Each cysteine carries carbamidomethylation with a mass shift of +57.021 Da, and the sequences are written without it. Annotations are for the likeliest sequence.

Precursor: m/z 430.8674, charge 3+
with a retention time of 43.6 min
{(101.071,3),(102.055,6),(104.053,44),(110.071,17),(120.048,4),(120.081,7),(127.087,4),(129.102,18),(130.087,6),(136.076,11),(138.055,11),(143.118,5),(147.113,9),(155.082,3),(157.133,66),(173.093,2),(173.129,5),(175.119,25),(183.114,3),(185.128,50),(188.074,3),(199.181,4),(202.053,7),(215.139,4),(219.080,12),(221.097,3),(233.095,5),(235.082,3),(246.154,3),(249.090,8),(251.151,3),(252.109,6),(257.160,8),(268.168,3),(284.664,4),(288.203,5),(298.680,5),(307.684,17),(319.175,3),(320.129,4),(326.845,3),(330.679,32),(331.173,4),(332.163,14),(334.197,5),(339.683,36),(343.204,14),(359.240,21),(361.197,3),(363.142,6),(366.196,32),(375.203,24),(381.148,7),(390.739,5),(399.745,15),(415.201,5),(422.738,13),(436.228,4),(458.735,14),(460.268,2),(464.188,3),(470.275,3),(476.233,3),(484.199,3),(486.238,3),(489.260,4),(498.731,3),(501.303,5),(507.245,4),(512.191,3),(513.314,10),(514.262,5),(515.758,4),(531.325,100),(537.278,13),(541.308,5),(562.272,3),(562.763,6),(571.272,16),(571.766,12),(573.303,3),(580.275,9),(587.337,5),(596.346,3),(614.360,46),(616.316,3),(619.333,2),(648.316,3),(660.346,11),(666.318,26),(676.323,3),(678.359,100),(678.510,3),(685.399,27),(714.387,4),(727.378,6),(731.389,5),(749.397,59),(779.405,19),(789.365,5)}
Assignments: 175.119: y1 +R, 436.228: y3 +NF, 537.278: y4 +T, 666.318: y5 +E, 779.405: y6 +I, 458.735: y7(2+) +H, 515.758: y8(2+) +N, 580.275: y9(2+) +E, 512.191: b4, 648.316: y5-18, 507.245: y8-17(2+), 571.272: y9-18(2+), 571.766: y9-17(2+), 233.095: a2, 484.199: a4, 102.055: immonium E, 104.053: immonium M, 110.071: immonium H, 120.081: immonium F
Putative peptide: MENHIETNFR (near certain, 99%)
Mods: none
Chemical formula: C54H83N17O18S
Error: -1.5 ppm
Matched intensity: 19%
Backbone bonds with an ion: 8 of 9
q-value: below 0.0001

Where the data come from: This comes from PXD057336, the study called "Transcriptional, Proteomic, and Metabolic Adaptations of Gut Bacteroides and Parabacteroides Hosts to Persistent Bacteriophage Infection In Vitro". For digestion, trypsin was used. Peptides were fragmented with HCD and the spectra were recorded on Orbitrap Exploris 480.